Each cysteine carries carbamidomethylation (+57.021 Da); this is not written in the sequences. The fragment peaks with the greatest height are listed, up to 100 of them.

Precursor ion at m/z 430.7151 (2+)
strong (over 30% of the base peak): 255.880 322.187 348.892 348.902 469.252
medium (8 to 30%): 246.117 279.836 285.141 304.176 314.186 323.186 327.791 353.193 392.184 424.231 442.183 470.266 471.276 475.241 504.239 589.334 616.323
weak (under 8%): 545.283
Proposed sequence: HLAFFPE
Chance of being right: 90%
Alternatives: none found
Chemical formula: C43H57N9O10; Matched intensity: 25%; Backbone bonds with an ion: 3 of 6; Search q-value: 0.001; From protein: Methyltransferase (CCNA_01246, A0A0H3C7H4); Taxon: Caulobacter vibrioides; Measured neutral mass: 859.416 Da; Termini: one end was not made by the enzyme; Order taken from the database: H1-A3, P6-E7
Assignments: 392.184 [y3] | 322.187 [b3] | 469.252 [b4] | 616.323 [b5] | 304.176 [b3-18]

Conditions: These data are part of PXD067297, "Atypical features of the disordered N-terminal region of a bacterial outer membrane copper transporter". Organism(s): Caulobacter vibrioides NA1000. Sample conditions: strain: NA1000; medium: PYE. Digested with trypsin. The peptides were measured on timsTOF Pro.